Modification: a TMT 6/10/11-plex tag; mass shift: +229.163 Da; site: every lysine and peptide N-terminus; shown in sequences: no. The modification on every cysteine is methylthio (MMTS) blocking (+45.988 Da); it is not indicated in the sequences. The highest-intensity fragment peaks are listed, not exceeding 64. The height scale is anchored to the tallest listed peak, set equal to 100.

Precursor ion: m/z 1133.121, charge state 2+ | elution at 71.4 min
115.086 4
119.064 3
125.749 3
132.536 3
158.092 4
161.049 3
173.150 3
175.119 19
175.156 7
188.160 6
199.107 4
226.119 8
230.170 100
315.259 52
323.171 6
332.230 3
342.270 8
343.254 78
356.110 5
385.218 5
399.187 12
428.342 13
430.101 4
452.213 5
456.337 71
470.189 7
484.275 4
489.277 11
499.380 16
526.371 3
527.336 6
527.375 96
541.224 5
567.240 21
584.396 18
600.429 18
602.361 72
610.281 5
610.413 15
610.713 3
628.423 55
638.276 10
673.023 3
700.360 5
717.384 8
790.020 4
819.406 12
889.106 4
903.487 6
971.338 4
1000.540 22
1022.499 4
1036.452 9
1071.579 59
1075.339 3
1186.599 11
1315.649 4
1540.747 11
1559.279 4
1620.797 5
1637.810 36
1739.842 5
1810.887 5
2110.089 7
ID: ILATPPQEDAPSVDISNIR 0.99
Modifications: only the fixed ones
Chemical formula: C96[13C]4H166N25[15N]O33
Monoisotopic mass: 2264.2215 Da
Bonds covered: 14 of 18
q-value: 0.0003
Protein: Transketolase (TKT, G1TAH7)
Organism: Oryctolagus cuniculus
Stretches of unproven order: P6-Q7, S12-V13, S16-I18
Matched peaks: 175.12 is y1, 489.28 is y4, 602.36 is y5, 717.38 is y6, 903.49 is y8, 1000.54 is y9, 1071.58 is y10, 1186.60 is y11, 1315.65 is y12, 1540.75 is y14, 1637.81 is y15, 819.41 is y15++, 343.25 is b1, 456.34 is b2, 527.38 is b3, 628.42 is b4, 158.09 is y1-NH3, 385.22 is y3-NH3, 700.36 is y6-NH3, 1620.80 is y15-NH3, 610.41 is b4-H2O, 315.26 is a1, 428.34 is a2, 499.38 is a3, 600.43 is a4, 199.11 is internal-TP, 226.12 is internal-PQ, 323.17 is internal-PPQ, 399.19 is internal-PSVD, 452.21 is internal-PPQE, 470.19 is internal-PQED, 541.22 is internal-PQEDA, 567.24 is internal-PPQED, 638.28 is internal-PPQEDA, 230.17 is whole tag

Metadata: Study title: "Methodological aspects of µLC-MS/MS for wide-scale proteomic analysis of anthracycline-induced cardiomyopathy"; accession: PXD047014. organism=Oryctolagus cuniculus. Conditions of this sample: strain: New Zealand White; material: left ventricular myocardium; tmt channels: daunorubicin-treated and saline control, 3 animals each. Digestion of the proteins employed trypsin. Peptides were fragmented with HCD and the spectra were recorded on Q Exactive.